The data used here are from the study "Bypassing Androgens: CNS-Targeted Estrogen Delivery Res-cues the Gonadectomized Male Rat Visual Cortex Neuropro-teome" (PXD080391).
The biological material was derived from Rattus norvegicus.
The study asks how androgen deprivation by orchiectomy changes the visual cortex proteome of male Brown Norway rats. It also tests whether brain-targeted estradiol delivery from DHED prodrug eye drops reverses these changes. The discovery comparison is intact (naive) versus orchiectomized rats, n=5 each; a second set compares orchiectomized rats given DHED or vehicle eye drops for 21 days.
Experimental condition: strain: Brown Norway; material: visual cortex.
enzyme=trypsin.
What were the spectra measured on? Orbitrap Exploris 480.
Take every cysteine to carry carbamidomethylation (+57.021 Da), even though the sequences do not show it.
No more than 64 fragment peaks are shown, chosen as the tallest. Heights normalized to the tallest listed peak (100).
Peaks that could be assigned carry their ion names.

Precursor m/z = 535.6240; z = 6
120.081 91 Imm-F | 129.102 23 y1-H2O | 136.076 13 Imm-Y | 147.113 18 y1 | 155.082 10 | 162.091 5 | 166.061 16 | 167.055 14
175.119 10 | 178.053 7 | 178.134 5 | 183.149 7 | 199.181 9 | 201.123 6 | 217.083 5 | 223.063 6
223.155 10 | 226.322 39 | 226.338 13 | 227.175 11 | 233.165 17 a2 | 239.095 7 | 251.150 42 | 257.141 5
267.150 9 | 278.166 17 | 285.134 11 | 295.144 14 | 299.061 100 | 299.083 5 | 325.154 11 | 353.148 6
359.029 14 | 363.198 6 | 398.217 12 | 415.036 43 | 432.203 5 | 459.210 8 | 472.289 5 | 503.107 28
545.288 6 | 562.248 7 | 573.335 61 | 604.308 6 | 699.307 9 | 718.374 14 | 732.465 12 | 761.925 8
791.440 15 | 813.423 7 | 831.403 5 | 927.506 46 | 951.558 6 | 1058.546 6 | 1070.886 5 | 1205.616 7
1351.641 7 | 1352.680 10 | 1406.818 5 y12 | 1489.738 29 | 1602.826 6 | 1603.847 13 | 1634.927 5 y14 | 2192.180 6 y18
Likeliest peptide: FIQASEDLLKEHYIDLKDRPFFSGLVK
ID confidence: 60%
Other contenders: something else 40%